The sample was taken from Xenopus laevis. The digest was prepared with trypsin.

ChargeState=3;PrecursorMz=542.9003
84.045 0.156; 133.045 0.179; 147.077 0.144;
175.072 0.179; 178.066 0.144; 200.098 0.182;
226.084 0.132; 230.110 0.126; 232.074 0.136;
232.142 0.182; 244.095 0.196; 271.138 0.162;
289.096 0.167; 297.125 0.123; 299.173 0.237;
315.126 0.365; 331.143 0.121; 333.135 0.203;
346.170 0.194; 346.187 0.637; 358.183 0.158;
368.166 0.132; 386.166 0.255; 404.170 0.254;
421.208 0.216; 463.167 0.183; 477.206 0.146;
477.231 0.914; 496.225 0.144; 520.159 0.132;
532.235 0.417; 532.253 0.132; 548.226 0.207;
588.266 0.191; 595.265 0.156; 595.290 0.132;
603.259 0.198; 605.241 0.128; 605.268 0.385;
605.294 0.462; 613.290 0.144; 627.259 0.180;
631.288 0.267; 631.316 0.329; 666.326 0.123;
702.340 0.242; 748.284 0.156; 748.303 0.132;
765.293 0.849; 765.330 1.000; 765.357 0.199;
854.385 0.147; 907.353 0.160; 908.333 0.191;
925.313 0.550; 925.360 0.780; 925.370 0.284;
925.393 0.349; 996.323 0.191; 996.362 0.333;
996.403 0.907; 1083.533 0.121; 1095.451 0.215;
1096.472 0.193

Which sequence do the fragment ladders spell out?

Precursor m/z 542.9003, charge 3+, neutral mass 1625.679 Da.

y ladder from the C-terminus, baseline water + proton = 19.018:
y2 232.142: +213.124 = maybe G + R, or N + V; order not shown
y3 346.187: +114.045 = N
y4 477.231: +131.044 = M
y5 605.294: +128.063 = Q
y6 765.330: +160.036 = C(+57.02)
y7 925.360: +160.030 = C(+57.02)
y9 1095.451: +170.091 = maybe A + V, or G + L/I; order not shown
The gap from the last y ion to the whole peptide (MH+) is 531.24, which corresponds to an unread stretch

b ions: N-terminus first, starting mass one proton (1.007):
b2 175.072: +174.065 = a gap consistent with S + S
b4 333.135: +158.063 = maybe A + S, or G + T; order not shown
b5 404.170: +71.035 = A
b6 532.235: +128.065 = Q
b7 631.316: +99.081 = V
b8 702.340: +71.024 = A

These steps get as far as [gap 174.065][gap 158.063]AQVAC[+57.0215]C[+57.0215]QMN[gap 213.124], leaving the gaps open.

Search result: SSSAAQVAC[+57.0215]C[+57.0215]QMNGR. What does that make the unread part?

174.065 = SS (calculated 174.064)
158.063 = SA (calculated 158.069)
213.124 = GR (calculated 213.123)
Peptide mass: 1625.671 Da (calculated).

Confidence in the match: almost certain, 99%
Peaks accounted for:
| m/z | ion |
|---|---|
| 232.142 | y2 |
| 346.187 | y3 |
| 477.231 | y4 |
| 605.294 | y5 |
| 765.330 | y6 |
| 925.360 | y7 |
| 463.167 | y7^2 |
| 996.362 | y8 |
| 1095.451 | y9 |
| 548.226 | y9^2 |
| 175.072 | b2 |
| 333.135 | b4 |
| 404.170 | b5 |
| 532.235 | b6 |
| 631.316 | b7 |
| 702.340 | b8 |
| 588.266 | y5-NH3 |
| 748.284 | y6-NH3 |
| 908.333 | y7-NH3 |
| 244.095 | b3-H2O |
| 315.126 | b4-H2O |
| 386.166 | b5-H2O |
| 613.290 | b7-H2O |
| 147.077 | a2 |
| 230.110 | internal SAA |
| 232.074 | internal AC[+57.0215] |
| 271.138 | internal AAQ |
| 289.096 | internal C[+57.0215]Q |
| 299.173 | internal AQV |
| 331.143 | internal VAC[+57.0215] |
| 520.159 | internal AC[+57.0215]C[+57.0215]Q |
| 84.045 | Imm-Q-NH3 |
| 133.045 | Imm-C(cam) |
| 1096.472 | y9 13C |